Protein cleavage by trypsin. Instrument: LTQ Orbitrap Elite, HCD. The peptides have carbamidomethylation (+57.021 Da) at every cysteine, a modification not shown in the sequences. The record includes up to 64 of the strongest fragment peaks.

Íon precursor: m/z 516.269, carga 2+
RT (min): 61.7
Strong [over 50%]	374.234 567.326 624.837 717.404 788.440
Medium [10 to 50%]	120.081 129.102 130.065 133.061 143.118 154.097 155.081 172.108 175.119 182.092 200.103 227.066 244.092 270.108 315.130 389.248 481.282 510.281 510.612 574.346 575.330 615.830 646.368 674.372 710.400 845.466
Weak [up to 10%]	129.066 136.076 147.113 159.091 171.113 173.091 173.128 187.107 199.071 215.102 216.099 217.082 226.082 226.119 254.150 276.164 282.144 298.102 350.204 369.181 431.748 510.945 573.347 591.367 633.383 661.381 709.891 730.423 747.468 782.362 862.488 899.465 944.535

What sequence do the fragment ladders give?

With a charge of 2+, the precursor at m/z 516.269 amounts to 1030.523 Da as a neutral molecule.

y ladder as read from the C-terminus, with water plus a proton (19.018) as the base:
y1 175.119: +156.101 = R
y2 276.164: +101.045 = T
y3 389.248: +113.084 = L/I
y4 575.330: +186.082 = W
y5 646.368: +71.038 = A
y6 717.404: +71.036 = A
y7 788.440: +71.036 = A
Subtracting the last y ion from MH+: 243.09 = a gap that may be D + Q, or E + N, or G + W (this step gives no order)

Series: b; read from: N-terminus; start: a proton (1.007):
b2 244.092: +243.085 = a gap that may be D + Q, or E + N, or G + W (this step gives no order)
b3 315.130: +71.038 = A

These steps get as far as <gap 243.085>AAAWLTR, leaving the gaps open. Each L may be isoleucine.

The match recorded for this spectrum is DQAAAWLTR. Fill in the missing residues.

243.085 Da is DQ, whose residues add up to 243.086.
Total: 1030.520 Da calculated, 1030.523 Da from the precursor.

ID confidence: 99%
Peak assignments:
ion	m/z
immonium W	159.091
y1	175.119
a2	216.099
b2-18	226.082
b2-17	227.066
b2	244.092
y2	276.164
b3-17	298.102
b3	315.130
y6-18^2+	350.204
y3	389.248
y4	575.330
y5	646.368
y6	717.404
y7	788.440
y8-17	899.465